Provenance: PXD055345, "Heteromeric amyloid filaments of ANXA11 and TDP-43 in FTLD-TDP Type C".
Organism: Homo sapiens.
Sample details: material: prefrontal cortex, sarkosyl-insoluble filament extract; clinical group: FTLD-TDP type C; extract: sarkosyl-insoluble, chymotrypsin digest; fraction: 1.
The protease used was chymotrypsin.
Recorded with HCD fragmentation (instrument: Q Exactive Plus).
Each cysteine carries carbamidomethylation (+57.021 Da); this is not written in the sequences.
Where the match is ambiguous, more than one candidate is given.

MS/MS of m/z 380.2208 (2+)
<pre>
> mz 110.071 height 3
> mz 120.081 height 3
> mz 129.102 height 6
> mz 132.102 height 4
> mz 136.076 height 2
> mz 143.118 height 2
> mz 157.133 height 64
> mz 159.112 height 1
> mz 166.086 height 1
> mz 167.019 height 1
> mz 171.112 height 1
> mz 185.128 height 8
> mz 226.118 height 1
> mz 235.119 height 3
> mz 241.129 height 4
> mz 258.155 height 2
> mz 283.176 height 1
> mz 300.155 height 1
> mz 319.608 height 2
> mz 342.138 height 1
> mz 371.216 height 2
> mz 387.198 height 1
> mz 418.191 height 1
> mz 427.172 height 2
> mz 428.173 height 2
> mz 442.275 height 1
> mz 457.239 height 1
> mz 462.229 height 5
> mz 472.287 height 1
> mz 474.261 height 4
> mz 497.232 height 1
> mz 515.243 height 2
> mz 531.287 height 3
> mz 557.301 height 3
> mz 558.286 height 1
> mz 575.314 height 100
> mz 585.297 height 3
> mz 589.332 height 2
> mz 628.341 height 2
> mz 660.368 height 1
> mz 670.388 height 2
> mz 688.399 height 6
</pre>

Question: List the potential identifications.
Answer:
  AITREGL (90%)
  ALTREGL (10%)

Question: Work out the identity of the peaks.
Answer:
132.102	y1
157.133	a2
171.112	y2-H2O
185.128	b2
258.155	internal TR
300.155	y3-H2O
371.216	precursor-H2O++
387.198	internal TRE
442.275	b4
457.239	y4-NH3
557.301	y5-H2O
558.286	y5-NH3
575.314	y5
628.341	b6
670.388	y6-H2O
688.399	y6

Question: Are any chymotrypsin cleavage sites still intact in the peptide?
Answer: No site was missed.